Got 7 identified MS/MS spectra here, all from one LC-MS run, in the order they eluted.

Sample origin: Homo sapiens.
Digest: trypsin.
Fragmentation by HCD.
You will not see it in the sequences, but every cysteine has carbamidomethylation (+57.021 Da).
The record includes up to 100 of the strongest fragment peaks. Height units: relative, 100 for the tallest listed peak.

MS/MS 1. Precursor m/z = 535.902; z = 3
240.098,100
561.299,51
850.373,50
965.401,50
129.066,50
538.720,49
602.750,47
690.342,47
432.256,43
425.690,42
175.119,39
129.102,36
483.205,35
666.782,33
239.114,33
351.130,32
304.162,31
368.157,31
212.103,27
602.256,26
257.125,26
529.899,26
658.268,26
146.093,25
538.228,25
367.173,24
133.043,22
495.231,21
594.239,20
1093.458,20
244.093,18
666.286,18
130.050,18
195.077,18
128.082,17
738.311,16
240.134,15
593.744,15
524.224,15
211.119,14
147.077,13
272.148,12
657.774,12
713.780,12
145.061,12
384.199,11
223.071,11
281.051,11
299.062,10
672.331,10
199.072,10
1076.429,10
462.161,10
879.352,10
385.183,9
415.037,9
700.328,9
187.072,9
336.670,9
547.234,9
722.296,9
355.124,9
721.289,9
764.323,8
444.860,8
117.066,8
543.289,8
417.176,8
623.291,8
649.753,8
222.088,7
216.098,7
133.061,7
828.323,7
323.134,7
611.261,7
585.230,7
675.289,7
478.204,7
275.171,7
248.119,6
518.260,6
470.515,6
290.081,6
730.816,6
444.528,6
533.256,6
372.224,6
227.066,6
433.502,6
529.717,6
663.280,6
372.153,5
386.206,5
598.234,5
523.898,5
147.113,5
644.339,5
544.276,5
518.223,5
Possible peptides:
* QQQQQDCEEKER - 99%
Modifications: only the fixed ones
Calculated monoisotopic mass: 1604.6849 Da
Matched intensity: 60%
Species: Homo sapiens
Order not shown by the fragments: none
What each peak is: 133.043 -> imm. C(cam), 175.119 -> y1, 216.098 -> QD-CO internal, 239.114 -> b2-H2O, 240.098 -> b2-NH3, 244.093 -> QD internal, 257.125 -> b2, 272.148 -> y4-H2O²⁺, 290.081 -> CE internal, 304.162 -> y2, 336.670 -> y5-H2O²⁺, 367.173 -> b3-H2O, 368.157 -> b3-NH3, 372.153 -> QQD internal, 385.183 -> b3, 417.176 -> y6-NH3²⁺, 425.690 -> y6²⁺, 432.256 -> y3, 483.205 -> y7²⁺, 495.231 -> b4-H2O, 529.899 -> parent-H2O³⁺, 538.228 -> y8-H2O²⁺, 538.720 -> y8-NH3²⁺, 543.289 -> y4-H2O, 544.276 -> y4-NH3, 547.234 -> y8²⁺, 561.299 -> y4, 602.256 -> y9-H2O²⁺, 602.750 -> y9-NH3²⁺, 611.261 -> y9²⁺, 623.291 -> b5-H2O, 666.286 -> y10-H2O²⁺, 666.782 -> y10-NH3²⁺, 672.331 -> y5-H2O, 675.289 -> y10²⁺, 690.342 -> y5, 738.311 -> b6-H2O, 850.373 -> y6, 965.401 -> y7, 1076.429 -> y8-NH3, 1093.458 -> y8

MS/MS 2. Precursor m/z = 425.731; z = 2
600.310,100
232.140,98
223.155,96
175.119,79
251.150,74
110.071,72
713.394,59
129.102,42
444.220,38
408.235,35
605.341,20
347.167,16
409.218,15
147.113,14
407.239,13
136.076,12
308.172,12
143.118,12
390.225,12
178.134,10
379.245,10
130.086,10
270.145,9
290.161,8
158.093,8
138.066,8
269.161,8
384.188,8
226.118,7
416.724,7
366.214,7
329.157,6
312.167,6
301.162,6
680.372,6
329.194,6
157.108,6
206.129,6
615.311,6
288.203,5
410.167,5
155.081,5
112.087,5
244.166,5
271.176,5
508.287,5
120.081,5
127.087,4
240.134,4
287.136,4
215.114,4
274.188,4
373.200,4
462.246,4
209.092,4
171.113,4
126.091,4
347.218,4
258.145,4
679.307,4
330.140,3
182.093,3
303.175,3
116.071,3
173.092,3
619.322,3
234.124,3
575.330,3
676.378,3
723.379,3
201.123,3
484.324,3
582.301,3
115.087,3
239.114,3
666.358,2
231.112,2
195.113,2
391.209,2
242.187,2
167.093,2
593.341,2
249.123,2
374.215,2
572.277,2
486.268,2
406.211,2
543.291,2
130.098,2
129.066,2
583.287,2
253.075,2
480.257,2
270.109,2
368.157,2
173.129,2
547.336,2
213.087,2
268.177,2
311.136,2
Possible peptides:
* HLGVPN[+0.9840]GR - 99%
Modifications: deamidation on N6
Calculated monoisotopic mass: 849.4457 Da
Matched intensity: 65%
Species: Homo sapiens
Order not shown by the fragments: none
What each peak is: 110.071 -> imm. H, 112.087 -> imm. R-NH3, 143.118 -> LG-CO internal, 157.108 -> y1-H2O, 158.093 -> y1-NH3, 171.113 -> LG internal, 175.119 -> y1, 213.087 -> PN[+0.9840] internal, 215.114 -> y2-NH3, 223.155 -> a2, 232.140 -> y2, 251.150 -> b2, 270.109 -> PN[+0.9840]G internal, 290.161 -> b3-H2O, 301.162 -> b6-H2O²⁺, 308.172 -> b3, 329.157 -> y3-H2O, 330.140 -> y3-NH3, 347.167 -> y3, 379.245 -> a4, 407.239 -> b4, 416.724 -> parent-H2O²⁺, 444.220 -> y4, 543.291 -> y5, 583.287 -> y6-NH3, 600.310 -> y6, 619.322 -> b6, 713.394 -> y7

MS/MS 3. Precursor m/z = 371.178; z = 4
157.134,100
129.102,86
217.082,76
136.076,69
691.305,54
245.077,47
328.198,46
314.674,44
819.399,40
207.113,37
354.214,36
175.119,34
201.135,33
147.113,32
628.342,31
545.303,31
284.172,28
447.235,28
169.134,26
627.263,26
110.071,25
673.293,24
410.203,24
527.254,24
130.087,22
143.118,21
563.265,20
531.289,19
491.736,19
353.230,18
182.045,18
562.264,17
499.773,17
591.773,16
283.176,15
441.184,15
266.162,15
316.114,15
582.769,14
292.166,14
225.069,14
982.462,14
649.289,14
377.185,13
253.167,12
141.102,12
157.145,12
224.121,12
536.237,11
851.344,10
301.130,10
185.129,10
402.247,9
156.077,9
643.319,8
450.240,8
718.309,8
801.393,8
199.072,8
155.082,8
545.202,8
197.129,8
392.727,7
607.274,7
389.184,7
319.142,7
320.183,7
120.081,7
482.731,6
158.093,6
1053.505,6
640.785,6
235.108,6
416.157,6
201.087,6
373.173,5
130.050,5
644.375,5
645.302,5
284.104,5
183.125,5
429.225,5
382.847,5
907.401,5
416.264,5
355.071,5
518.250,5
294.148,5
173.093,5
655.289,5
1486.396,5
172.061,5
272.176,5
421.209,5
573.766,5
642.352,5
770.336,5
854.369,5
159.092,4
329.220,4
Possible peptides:
* AIN[+0.9840]EAYKEDYHK - 99%
Modifications: deamidation on N3
Calculated monoisotopic mass: 1480.6834 Da
Matched intensity: 45%
Species: Homo sapiens
Order not shown by the fragments: A1-I2
What each peak is: 110.071 -> imm. H, 129.102 -> y1-H2O, 130.087 -> y1-NH3, 136.076 -> imm. Y, 147.113 -> y1, 157.134 -> a2, 185.129 -> b2, 224.121 -> y3²⁺, 266.162 -> y2-H2O, 284.172 -> y2, 316.114 -> N[+0.9840]EA internal, 373.173 -> KED internal, 410.203 -> y6²⁺, 416.157 -> DYH internal, 421.209 -> YKE internal, 429.225 -> y3-H2O, 447.235 -> y3, 482.731 -> y7-H2O²⁺, 491.736 -> y7²⁺, 518.250 -> y8-H2O²⁺, 527.254 -> y8²⁺, 536.237 -> YKED internal, 545.202 -> EDYH internal, 562.264 -> y4, 582.769 -> y9-H2O²⁺, 591.773 -> y9²⁺, 649.289 -> y10²⁺, 673.293 -> y5-H2O, 691.305 -> y5, 801.393 -> y6-H2O, 819.399 -> y6, 982.462 -> y7, 1053.505 -> y8

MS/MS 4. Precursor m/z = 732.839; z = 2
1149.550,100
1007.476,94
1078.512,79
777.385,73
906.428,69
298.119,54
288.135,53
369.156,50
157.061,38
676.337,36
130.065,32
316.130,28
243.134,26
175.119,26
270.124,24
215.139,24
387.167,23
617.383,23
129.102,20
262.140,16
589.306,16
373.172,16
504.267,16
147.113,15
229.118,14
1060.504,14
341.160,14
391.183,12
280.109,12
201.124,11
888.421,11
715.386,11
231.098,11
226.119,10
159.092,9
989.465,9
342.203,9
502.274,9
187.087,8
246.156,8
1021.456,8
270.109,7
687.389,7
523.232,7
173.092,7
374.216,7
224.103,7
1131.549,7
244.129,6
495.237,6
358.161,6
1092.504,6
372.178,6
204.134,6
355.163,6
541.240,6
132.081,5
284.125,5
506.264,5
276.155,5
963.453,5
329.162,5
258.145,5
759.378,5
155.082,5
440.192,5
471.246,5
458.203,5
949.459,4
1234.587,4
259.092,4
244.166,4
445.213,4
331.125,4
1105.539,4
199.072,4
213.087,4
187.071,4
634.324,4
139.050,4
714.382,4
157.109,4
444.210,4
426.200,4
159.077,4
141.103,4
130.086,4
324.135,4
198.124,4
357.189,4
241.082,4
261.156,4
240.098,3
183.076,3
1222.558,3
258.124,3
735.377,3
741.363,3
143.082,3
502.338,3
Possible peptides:
* EWAATETSSQQAR - 99%
Modifications: none
Calculated monoisotopic mass: 1463.6641 Da
Matched intensity: 62%
Species: Homo sapiens
Order not shown by the fragments: E1-W2
What each peak is: 143.082 -> AA internal, 155.082 -> AT-H2O internal, 157.109 -> y1-H2O, 159.092 -> imm. W, 173.092 -> AT internal, 175.119 -> y1, 213.087 -> TE-H2O internal, 226.119 -> AAT-H2O internal, 231.098 -> TE internal, 244.129 -> AAT internal, 246.156 -> y2, 258.124 -> WA internal, 288.135 -> a2, 298.119 -> b2-H2O, 316.130 -> b2, 329.162 -> WAA internal, 357.189 -> y3-NH3, 369.156 -> b3-H2O, 373.172 -> AATE internal, 374.216 -> y3, 387.167 -> b3, 440.192 -> b4-H2O, 458.203 -> b4, 495.237 -> y9-H2O²⁺, 502.274 -> y4, 541.240 -> b5-H2O, 589.306 -> y5, 676.337 -> y6, 759.378 -> y7-H2O, 777.385 -> y7, 888.421 -> y8-H2O, 906.428 -> y8, 989.465 -> y9-H2O, 1007.476 -> y9, 1060.504 -> y10-H2O, 1078.512 -> y10, 1131.549 -> y11-H2O, 1149.550 -> y11

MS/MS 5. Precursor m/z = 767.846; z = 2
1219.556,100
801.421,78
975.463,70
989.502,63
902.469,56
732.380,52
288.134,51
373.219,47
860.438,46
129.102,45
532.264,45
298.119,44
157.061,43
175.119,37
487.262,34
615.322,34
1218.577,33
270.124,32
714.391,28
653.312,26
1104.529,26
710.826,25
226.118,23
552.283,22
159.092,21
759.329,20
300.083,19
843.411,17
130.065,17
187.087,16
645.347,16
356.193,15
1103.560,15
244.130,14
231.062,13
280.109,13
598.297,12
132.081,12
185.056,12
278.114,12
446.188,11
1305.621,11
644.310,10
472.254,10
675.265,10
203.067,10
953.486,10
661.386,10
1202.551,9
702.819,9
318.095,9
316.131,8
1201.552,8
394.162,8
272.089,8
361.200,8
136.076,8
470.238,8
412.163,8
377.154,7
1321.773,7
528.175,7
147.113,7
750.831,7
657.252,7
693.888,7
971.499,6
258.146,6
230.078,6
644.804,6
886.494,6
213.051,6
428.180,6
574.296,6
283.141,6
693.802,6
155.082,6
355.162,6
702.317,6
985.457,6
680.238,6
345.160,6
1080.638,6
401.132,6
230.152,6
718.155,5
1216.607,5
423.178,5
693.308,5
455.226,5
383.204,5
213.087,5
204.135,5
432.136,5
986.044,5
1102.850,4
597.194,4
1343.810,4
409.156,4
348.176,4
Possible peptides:
* NN[+0.9840]SDKDQSLGNWR - 95%
Modifications: deamidation on N2
Calculated monoisotopic mass: 1533.6808 Da
Matched intensity: 34%
Species: Homo sapiens
Order not shown by the fragments: G10-N11
What each peak is: 159.092 -> imm. W, 175.119 -> y1, 213.051 -> b2-NH3, 230.078 -> b2, 258.146 -> SLG internal, 300.083 -> b3-NH3, 318.095 -> N[+0.9840]SD internal, 361.200 -> y2, 432.136 -> b4, 446.188 -> N[+0.9840]SDK internal, 532.264 -> y4, 552.283 -> y9²⁺, 644.310 -> y11-H2O²⁺, 644.804 -> y11-NH3²⁺, 645.347 -> y5, 653.312 -> y11²⁺, 657.252 -> b6-H2O, 702.317 -> y12-NH3²⁺, 702.819 -> y12-NH3²⁺ iso1, 710.826 -> y12²⁺, 732.380 -> y6, 759.329 -> parent-NH3²⁺, 843.411 -> y7-NH3, 860.438 -> y7, 975.463 -> y8, 1103.560 -> y9, 1201.552 -> y10-NH3, 1202.551 -> y10-NH3 iso1, 1218.577 -> y10, 1305.621 -> y11

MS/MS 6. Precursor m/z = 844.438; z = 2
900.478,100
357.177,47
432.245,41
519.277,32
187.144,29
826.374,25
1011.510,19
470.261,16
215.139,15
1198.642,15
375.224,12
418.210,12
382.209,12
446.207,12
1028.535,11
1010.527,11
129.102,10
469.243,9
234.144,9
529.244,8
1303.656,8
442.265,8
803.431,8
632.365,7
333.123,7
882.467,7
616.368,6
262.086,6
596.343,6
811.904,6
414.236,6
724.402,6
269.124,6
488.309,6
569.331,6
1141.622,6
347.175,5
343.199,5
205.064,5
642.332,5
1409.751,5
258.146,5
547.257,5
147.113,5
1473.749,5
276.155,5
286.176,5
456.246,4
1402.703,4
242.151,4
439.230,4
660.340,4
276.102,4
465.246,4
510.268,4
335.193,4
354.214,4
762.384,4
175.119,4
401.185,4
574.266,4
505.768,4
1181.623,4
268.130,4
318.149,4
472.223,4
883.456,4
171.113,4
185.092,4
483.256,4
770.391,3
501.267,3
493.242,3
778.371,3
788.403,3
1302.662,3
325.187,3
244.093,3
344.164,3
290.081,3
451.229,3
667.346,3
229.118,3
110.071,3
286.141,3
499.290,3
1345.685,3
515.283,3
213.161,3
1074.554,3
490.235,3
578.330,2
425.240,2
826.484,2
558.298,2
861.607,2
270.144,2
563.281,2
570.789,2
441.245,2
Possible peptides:
* TLAGM[+15.9949]GLQPGNISPTSK - 99%
Modifications: oxidation on M5
Calculated monoisotopic mass: 1686.8611 Da
Matched intensity: 65%
Species: Homo sapiens
Order not shown by the fragments: T1-L2, G10-N11
What each peak is: 129.102 -> y1-H2O, 147.113 -> y1, 171.113 -> GL internal, 185.092 -> SP internal, 187.144 -> a2, 205.064 -> GM[+15.9949] internal, 215.139 -> b2, 234.144 -> y2, 242.151 -> LQ internal, 262.086 -> GM[+15.9949]G internal, 268.130 -> SPT-H2O internal, 269.124 -> PGN internal, 276.102 -> AGM[+15.9949] internal, 286.141 -> SPT internal, 286.176 -> b3, 318.149 -> M[+15.9949]GL internal, 325.187 -> b4-H2O, 333.123 -> AGM[+15.9949]G internal, 335.193 -> y3, 343.199 -> b4, 382.209 -> PGNI internal, 414.236 -> y4-H2O, 432.245 -> y4, 446.207 -> M[+15.9949]GLQ internal, 469.243 -> PGNIS internal, 472.223 -> b5-H2O, 483.256 -> b6-CH4SO, 490.235 -> b5, 501.267 -> y5-H2O, 505.768 -> y10-H2O²⁺, 519.277 -> y5, 529.244 -> b6-H2O, 547.257 -> b6, 596.343 -> b7-CH4SO, 632.365 -> y6, 642.332 -> b7-H2O, 660.340 -> b7, 724.402 -> b8-CH4SO, 770.391 -> b8-H2O, 788.403 -> b8, 803.431 -> y8, 882.467 -> y9-H2O, 883.456 -> y9-NH3, 900.478 -> y9, 1010.527 -> y10-H2O, 1011.510 -> y10-NH3, 1028.535 -> y10, 1141.622 -> y11, 1181.623 -> y12-NH3, 1198.642 -> y12, 1345.685 -> y13, 1402.703 -> y14, 1473.749 -> y15

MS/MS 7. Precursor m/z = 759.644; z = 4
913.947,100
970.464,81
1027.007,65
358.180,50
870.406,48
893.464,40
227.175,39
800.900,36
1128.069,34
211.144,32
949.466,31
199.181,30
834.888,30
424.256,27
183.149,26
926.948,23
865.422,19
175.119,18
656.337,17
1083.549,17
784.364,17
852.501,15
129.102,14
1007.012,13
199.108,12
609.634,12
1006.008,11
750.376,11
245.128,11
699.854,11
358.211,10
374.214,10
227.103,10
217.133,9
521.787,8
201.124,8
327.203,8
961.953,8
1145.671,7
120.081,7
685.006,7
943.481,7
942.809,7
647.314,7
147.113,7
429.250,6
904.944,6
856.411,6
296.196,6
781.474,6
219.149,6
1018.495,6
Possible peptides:
* PLM[+15.9949]PPTKPFLAPETTSPGDRVETPVGER - 90%
Modifications: oxidation on M3
Calculated monoisotopic mass: 3034.5434 Da
Matched intensity: 55%
Species: Homo sapiens
Order not shown by the fragments: P1-L2, P4-K7, P8-F9, P17-D19, R20-E27
What each peak is: 120.081 -> imm. F, 175.119 -> y1, 183.149 -> a2, 199.108 -> PT internal, 211.144 -> b2, 217.133 -> PF-CO internal, 227.103 -> PE internal, 245.128 -> PF internal, 327.203 -> PTK internal, 358.180 -> b3, 358.211 -> PFL internal, 424.256 -> PPTK internal, 429.250 -> PFLA internal, 521.787 -> y9²⁺, 609.634 -> y17³⁺, 656.337 -> y12²⁺, 699.854 -> y13²⁺, 750.376 -> y14²⁺, 800.900 -> y15²⁺, 856.411 -> y16-H2O²⁺, 865.422 -> y16²⁺, 893.464 -> y25³⁺, 904.944 -> y17-H2O²⁺, 913.947 -> y17²⁺, 949.466 -> y18²⁺, 1006.008 -> y19²⁺, 1128.069 -> y21²⁺, 1145.671 -> b11-CH4SO